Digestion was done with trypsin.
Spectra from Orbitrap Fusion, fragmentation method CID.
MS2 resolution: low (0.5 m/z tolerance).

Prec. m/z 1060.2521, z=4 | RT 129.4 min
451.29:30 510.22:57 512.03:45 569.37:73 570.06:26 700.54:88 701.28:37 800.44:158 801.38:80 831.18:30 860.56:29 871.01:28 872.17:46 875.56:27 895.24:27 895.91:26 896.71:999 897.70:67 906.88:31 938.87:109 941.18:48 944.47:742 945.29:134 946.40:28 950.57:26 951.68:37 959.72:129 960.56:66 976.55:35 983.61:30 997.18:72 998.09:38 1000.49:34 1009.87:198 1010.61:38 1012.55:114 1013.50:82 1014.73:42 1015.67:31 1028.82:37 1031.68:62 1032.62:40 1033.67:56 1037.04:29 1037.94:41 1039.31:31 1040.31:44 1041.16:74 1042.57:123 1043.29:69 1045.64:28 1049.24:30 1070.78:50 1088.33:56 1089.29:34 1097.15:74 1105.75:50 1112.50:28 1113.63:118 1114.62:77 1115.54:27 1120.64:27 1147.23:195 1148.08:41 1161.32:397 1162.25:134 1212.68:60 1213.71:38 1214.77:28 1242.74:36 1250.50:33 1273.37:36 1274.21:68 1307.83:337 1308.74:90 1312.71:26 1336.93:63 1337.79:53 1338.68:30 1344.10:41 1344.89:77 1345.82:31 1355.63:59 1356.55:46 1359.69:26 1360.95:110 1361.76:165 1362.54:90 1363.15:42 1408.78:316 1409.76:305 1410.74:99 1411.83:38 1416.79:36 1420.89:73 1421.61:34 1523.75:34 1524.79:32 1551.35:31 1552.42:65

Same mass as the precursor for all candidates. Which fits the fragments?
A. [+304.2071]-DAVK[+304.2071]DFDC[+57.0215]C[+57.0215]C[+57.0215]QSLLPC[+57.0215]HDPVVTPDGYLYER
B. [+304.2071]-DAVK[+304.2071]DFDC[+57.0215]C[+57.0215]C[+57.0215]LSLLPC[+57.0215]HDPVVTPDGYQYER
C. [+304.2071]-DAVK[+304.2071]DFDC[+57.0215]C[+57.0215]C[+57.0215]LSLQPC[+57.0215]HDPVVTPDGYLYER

Answer: C

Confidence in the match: very high
Peaks accounted for: 700.54 b7²⁺, 800.44 y6, 801.38 y6 isotope, 944.47 b18³⁺, 959.72 y16²⁺, 1009.87 b20³⁺, 1012.55 y8, 1013.50 y8 isotope, 1042.57 b21³⁺, 1113.63 y9, 1114.62 y9 isotope, 1147.23 b24³⁺, 1161.32 b14²⁺, 1212.68 y10, 1213.71 y10 isotope, 1408.78 y12, 1409.76 y12 isotope, 1523.75 y13, 1524.79 y13 isotope, 1551.35 y25²⁺